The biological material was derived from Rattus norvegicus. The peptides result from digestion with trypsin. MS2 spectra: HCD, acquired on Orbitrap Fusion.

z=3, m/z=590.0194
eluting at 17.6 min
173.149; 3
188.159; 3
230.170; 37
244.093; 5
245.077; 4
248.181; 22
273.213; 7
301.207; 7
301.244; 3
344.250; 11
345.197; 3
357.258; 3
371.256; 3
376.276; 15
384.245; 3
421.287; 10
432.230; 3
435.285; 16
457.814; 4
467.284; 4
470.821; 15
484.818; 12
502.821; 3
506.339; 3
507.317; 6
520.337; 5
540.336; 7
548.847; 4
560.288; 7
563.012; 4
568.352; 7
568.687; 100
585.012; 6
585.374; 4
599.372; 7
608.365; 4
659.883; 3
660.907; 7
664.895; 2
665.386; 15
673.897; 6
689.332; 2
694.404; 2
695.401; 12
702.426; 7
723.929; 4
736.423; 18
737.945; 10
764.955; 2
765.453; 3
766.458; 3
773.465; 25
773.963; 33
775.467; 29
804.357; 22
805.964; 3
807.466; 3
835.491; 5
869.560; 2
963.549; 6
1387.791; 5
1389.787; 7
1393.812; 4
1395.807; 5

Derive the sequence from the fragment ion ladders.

The 3+ precursor ion, m/z 590.0194, has neutral mass 1767.036 Da.

The y series is read from the C-terminus and starts from water plus a proton (19.018):
y1 376.276: +357.258 = K(+229.16)
y2 507.317: +131.041 = M
y3 608.365: +101.048 = T
y4 665.386: +57.021 = G
y5 736.423: +71.037 = A
y6 835.491: +99.068 = V
y7 963.549: +128.058 = Q
Taking the last y ion from MH+ leaves 804.49 = a gap that this step does not resolve

Partial sequence: (804.49 Da)QVAGTMK(tmt).

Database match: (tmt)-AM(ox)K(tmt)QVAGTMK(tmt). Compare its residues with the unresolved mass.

(tmt)-AM(ox)K(tmt) accounts for the 804.49 gap (calc. 804.493).
Its calculated mass is 1767.036 Da, and the precursor gives 1767.036.

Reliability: firm
Assignments:
568.69,precursor-64^3+
230.17,cleaved tag
736.42,y5
665.39,y4
376.28,y1
273.21,a1
660.91,y8^2+
301.21,b1
507.32,y2
963.55,y7
835.49,y6
467.28,b4^2+
608.37,y3
384.25,b2-64
869.56,b4-64